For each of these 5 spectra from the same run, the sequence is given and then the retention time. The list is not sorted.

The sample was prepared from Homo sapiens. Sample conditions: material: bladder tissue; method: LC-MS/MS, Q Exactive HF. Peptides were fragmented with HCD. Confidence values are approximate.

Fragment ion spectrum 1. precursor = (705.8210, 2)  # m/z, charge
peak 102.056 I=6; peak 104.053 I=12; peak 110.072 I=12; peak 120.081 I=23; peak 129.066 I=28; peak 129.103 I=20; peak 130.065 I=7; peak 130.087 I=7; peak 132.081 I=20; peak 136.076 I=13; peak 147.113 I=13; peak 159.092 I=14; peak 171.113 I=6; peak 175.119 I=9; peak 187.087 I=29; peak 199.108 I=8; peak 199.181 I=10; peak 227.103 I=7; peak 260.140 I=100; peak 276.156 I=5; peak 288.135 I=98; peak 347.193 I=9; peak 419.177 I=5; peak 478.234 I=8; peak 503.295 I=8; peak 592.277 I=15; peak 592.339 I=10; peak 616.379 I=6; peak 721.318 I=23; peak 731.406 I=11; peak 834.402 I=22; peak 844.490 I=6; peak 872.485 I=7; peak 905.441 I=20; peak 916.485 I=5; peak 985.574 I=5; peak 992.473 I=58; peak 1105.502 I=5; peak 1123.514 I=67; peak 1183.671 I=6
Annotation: y1 +K 147.113; y2 +E 276.156; y3 +A 347.193; y4 +M 478.234; y5 +N 592.277; y6 +E 721.318; y7 +I 834.402; y8 +A 905.441; y9 +S 992.473; y10 +M 1123.514; b2 +TW 288.135; b3 +M 419.177; y1-H2O 129.103; y1-NH3 130.087; y10-H2O 1105.502; a2 260.140; imm(E) 102.056; imm(M) 104.053; imm(W) 159.092
Best candidate: TWMSAIENMAEK
Certainty: 0.99
Recorded at 90.0 min

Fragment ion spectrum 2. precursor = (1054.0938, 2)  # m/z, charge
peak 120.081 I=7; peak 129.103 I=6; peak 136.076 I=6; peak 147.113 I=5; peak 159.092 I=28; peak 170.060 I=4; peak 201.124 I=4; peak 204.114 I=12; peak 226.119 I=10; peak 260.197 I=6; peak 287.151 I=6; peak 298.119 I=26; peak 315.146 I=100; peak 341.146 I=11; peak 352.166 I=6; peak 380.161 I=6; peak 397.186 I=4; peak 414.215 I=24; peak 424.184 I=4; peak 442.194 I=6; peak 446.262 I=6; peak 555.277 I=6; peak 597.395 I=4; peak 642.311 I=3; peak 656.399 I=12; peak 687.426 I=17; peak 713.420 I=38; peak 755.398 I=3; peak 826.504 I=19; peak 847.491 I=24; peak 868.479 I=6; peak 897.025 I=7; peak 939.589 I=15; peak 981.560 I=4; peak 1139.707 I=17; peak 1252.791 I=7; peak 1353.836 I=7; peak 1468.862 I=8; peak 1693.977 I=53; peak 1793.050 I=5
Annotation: y1 +K 147.113; y2 +L 260.197; y4 +GE 446.262; y6 +PL 656.399; y7 +G 713.420; y8 +L 826.504; y9 +L 939.589; y11 +SL 1139.707; y12 +L 1252.791; y13 +T 1353.836; y14 +D 1468.862; y16 +PQ 1693.977; y16++ 847.491; y17 +V 1793.050; y17++ 897.025; b2 +WQ 315.146; b3 +V 414.215; y1-H2O 129.103; b2-NH3 298.119; b3-NH3 397.186; a2 287.151; internal LS 201.124; internal PQ 226.119; internal PQD 341.146; internal PQDT 442.194; internal PQDTL 555.277; internal PQDTLS 642.311; imm(W) 159.092
Best candidate: WQVPQDTLSLLLGPLGELK
Certainty: 0.99
Recorded at 107.6 min

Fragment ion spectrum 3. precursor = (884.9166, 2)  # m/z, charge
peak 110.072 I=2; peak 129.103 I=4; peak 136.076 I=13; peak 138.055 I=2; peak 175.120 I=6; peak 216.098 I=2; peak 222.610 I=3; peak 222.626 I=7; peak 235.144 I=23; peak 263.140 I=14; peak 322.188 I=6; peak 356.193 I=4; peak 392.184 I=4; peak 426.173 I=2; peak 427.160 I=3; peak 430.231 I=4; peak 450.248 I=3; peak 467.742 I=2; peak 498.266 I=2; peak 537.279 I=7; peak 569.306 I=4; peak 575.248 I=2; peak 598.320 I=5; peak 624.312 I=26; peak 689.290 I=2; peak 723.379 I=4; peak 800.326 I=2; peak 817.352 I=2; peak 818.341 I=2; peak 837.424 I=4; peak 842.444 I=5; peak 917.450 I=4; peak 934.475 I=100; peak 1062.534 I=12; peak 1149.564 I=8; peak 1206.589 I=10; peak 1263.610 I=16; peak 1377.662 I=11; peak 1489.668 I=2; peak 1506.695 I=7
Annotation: y1 +R 175.120; y2 +F 322.188; y3 +Q 450.248; y4 +S 537.279; y5 +S 624.312; y6 +V 723.379; y7 +N 837.424; y8 +P 934.475; y8++ 467.742; y9 +Q 1062.534; y10 +S 1149.564; y11 +G 1206.589; y12 +G 1263.610; y13 +N 1377.662; y14 +E 1506.695; b2 +VY 263.140; b3 +E 392.184; y8-NH3 917.450; y14-NH3 1489.668; b7-H2O 689.290; b8-H2O 817.352; b8-NH3 818.341; a2 235.144; internal SQ 216.098; imm(Y) 136.076
Best candidate: VYENGGSQPNVSSQFR
Certainty: 0.99
Recorded at 39.0 min

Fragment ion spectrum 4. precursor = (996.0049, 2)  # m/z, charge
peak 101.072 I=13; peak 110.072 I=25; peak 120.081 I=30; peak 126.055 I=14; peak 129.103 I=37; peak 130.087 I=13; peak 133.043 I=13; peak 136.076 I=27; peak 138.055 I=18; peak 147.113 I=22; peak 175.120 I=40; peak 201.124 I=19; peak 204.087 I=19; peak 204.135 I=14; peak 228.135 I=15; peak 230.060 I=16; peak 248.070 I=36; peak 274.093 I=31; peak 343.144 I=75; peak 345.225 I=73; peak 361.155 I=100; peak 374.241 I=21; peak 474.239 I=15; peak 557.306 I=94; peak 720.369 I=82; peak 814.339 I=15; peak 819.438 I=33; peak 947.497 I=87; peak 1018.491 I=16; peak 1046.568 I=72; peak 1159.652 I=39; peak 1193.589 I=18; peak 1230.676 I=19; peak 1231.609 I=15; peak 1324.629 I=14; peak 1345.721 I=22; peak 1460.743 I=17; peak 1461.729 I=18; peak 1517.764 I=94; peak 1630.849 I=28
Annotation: y1 +R 175.120; y3 +GI 345.225; y5 +PD 557.306; y6 +Y 720.369; y7 +V 819.438; y8 +Q 947.497; y9 +V 1046.568; y10 +L 1159.652; y12 +DA 1345.721; y13 +D 1460.743; y14 +G 1517.764; y15 +L 1630.849; b2 +C(+57.02)S 248.070; b3 +L 361.155; b4 +L 474.239; b2-H2O 230.060; b3-H2O 343.144; b8-H2O 814.339; a1 133.043; internal SL 201.124; internal VQ 228.135; imm(Q) 101.072; imm(Y) 136.076
Best candidate: C(+57.02)SLLGDDALVQVYPDGIR
Certainty: 0.90
Recorded at 85.1 min

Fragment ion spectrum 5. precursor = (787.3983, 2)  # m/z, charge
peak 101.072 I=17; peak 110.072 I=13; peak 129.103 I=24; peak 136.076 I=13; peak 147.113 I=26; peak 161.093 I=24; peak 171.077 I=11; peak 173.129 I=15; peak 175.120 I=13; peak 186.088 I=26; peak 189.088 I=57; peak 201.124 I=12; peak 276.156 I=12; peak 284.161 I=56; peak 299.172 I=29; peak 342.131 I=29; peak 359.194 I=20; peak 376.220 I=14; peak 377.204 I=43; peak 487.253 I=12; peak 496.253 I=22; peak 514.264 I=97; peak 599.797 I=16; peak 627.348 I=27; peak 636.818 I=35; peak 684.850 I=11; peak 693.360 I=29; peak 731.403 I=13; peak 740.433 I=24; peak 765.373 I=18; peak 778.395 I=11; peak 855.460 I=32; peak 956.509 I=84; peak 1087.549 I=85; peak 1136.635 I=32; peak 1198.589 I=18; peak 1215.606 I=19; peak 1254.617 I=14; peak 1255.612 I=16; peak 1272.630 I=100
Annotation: y1 +K 147.113; y2 +E 276.156; y3 +T 377.204; y4 +H 514.264; y5 +I 627.348; y6 +L 740.433; y7 +D 855.460; y8 +T 956.509; y9 +M 1087.549; y10 +Q 1215.606; y11 +G 1272.630; y11++ 636.818; y12++ +I 693.360; b2 +TS 189.088; b4 +IG 359.194; b5 +Q 487.253; y1-H2O 129.103; y4-H2O 496.253; y10-NH3 1198.589; y10-NH3++ 599.797; y11-H2O 1254.617; y11-NH3 1255.612; y12-NH3++ 684.850; b2-H2O 171.077; b3-H2O 284.161; a2 161.093; parent-H2O++ 778.395; internal SI-CO 173.129; internal GQ 186.088; internal SI 201.124; internal IGQ 299.172; imm(Q) 101.072; imm(H) 110.072
Best candidate: TSIGQMTDLIHTEK
Certainty: 0.99
Recorded at 59.2 min